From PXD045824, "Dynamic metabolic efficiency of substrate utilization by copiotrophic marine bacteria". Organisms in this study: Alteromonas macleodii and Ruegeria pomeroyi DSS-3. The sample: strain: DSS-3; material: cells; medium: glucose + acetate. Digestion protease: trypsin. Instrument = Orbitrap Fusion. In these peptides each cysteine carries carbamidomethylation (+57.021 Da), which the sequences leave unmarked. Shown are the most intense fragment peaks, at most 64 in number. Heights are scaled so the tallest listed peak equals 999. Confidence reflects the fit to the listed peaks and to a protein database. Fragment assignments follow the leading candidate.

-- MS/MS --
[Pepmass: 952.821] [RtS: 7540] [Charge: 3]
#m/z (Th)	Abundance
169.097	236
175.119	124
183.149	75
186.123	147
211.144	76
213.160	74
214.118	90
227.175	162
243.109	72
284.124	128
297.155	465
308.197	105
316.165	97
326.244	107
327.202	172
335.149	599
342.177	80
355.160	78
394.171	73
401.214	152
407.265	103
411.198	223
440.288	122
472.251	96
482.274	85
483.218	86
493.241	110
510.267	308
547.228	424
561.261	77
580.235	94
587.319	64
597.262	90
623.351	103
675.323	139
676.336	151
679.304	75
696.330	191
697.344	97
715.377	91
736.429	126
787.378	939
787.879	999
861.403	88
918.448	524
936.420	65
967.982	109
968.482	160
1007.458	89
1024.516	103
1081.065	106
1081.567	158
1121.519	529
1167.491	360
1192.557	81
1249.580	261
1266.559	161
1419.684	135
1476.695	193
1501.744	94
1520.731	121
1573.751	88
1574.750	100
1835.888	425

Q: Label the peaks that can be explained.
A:
- y1, 175.119
- b3, 284.124
- int. PAQ, 297.155
- int. PAF, 316.165
- int. VIL, 326.244
- int. NVI, 327.202
- y2, 335.149
- int. QNV, 342.177
- b4, 355.160
- int. PAQN, 411.198
- int. NVIL, 440.288
- b5, 483.218
- int. PAQNV, 510.267
- y4, 547.228
- y8(2+), 561.261
- b6-NH3, 580.235
- int. PAFTGL, 587.319
- b6, 597.262
- int. PAQNVI, 623.351
- y5, 675.323
- b7-NH3, 679.304
- b7, 696.330
- int. PYWKPD, 787.378
- y6, 861.403
- y16(2+), 918.448
- y17(2+), 967.982
- y17(2+)+i, 968.482
- y18(2+), 1024.516
- y19(2+), 1081.065
- y19(2+)+i, 1081.567
- y8, 1121.519
- y9, 1192.557
- y10, 1249.580
- y12, 1419.684
- y13, 1520.731
- y16, 1835.888

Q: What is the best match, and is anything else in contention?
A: ADPAQNVILVPAFTGLGAPYWKPDCR
Confidence in the match: secure
Probable second peptide in the scan: LSEPPLVCAMEGFAPER, 2+, precursor 951.96. Ions: y3 401.214, y4 472.251, y6 676.336, y8 936.420, y9 1007.458, y10 1167.491, y11 1266.559, y13 1476.695, y14 1573.751